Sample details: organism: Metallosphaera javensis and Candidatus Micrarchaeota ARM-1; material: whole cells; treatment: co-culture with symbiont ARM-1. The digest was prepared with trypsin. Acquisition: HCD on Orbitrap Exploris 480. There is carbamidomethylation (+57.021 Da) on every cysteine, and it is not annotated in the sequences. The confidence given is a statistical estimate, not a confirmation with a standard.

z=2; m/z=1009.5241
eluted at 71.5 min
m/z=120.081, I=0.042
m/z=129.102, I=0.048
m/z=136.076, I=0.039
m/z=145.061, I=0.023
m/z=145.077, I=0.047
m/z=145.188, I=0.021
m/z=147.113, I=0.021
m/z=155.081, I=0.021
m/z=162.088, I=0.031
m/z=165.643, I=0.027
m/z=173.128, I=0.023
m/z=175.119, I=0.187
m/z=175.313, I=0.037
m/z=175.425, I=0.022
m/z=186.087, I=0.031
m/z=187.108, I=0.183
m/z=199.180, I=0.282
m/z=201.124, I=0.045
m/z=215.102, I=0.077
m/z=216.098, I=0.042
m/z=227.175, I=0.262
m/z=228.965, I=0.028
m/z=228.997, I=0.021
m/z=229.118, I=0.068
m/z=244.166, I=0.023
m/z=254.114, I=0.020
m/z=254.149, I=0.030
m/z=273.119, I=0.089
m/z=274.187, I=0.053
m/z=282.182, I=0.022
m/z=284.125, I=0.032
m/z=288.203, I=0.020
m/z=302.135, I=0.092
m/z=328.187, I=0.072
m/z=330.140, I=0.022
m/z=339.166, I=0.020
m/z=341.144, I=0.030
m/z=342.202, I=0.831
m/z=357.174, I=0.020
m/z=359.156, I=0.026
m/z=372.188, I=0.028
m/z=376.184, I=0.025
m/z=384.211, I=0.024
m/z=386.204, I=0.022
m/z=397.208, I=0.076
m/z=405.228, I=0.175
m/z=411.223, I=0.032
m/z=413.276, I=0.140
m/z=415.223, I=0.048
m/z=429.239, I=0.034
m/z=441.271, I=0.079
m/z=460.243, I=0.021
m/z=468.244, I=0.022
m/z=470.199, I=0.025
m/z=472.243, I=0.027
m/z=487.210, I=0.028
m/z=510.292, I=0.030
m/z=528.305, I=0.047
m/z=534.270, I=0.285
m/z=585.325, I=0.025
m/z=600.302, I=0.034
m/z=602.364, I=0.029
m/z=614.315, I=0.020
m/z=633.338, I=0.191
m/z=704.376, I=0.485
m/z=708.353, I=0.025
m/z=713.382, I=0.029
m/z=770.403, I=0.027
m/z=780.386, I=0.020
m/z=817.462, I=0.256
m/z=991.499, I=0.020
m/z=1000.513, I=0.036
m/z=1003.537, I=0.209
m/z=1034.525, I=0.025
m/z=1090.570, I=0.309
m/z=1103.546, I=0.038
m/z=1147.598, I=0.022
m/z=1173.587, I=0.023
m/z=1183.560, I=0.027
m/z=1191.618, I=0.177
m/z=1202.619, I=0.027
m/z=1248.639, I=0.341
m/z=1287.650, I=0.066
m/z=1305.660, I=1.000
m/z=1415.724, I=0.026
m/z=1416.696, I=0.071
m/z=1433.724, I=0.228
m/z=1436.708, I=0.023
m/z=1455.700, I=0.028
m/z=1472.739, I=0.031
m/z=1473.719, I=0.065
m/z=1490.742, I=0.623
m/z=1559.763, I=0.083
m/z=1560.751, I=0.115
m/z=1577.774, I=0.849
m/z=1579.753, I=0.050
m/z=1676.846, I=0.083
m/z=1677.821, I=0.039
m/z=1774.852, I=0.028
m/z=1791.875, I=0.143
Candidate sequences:
1. ILDVSGQGGTSWIAVEMVR [confident, 99%]
Formula: C88H144N24O28S; Error: +1.7 ppm; Cleavages seen: 17 of 18; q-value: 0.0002; Neutral mass: 2017.034 Da
Identified fragments:
- y1 +R, 175.119
- y2 +V, 274.187
- y3 +M, 405.228
- y4 +E, 534.270
- y5 +V, 633.338
- y6 +A, 704.376
- y7 +I, 817.462
- y8 +W, 1003.537
- y9 +S, 1090.570
- y10 +T, 1191.618
- y11 +G, 1248.639
- y12 +G, 1305.660
- y13 +Q, 1433.724
- y14 +G, 1490.742
- y15 +S, 1577.774
- y16 +V, 1676.846
- y17 +D, 1791.875
- b2 +IL, 227.175
- b3 +D, 342.202
- b4 +V, 441.271
- b5 +S, 528.305
- b6 +G, 585.325
- b7 +Q, 713.382
- b8 +G, 770.403
- y12-H2O, 1287.650
- y13-NH3, 1416.696
- y13-H2O^2+, 708.353
- y14-H2O, 1472.739
- y14-NH3, 1473.719
- y15-H2O, 1559.763
- y15-NH3, 1560.751
- y15-H2O^2+, 780.386
- y17-NH3, 1774.852
- b5-H2O, 510.292
- a2, 199.180
- a4, 413.276
- parent-H2O^2+, 1000.513
- internal SG, 145.061
- internal GQ, 186.087
- internal VS, 187.108
- internal LD-CO, 201.124
- internal DV, 215.102
- internal GGT, 216.098
- internal LD, 229.118
- internal SGQ, 273.119
- internal DVS-H2O, 284.125
- internal DVS, 302.135
- internal LDV, 328.187
- internal SGQG, 330.140
- internal DVSG, 359.156
- internal VSGQ, 372.188